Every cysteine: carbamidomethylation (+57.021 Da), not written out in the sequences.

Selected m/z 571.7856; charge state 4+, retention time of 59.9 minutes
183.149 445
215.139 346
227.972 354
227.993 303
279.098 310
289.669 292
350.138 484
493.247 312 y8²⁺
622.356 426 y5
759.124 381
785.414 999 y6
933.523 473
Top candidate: FKDIFQEIYDAEYAEKFK
Posterior probability: 60%
Also possible: none
Neutral mass: 2283.113 Da

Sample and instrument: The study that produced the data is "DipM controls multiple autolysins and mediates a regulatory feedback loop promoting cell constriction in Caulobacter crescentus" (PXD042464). Source organism: Caulobacter vibrioides. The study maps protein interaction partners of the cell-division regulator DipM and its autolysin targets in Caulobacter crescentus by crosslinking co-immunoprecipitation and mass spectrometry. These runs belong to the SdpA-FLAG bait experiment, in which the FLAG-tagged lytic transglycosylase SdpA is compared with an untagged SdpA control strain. Recorded for this sample: strain: NA1000 derivative; material: cells; extract: anti-FLAG co-immunoprecipitation after formaldehyde crosslinking. Protease: trypsin. Instrument: Q Exactive Plus (fragmentation by HCD).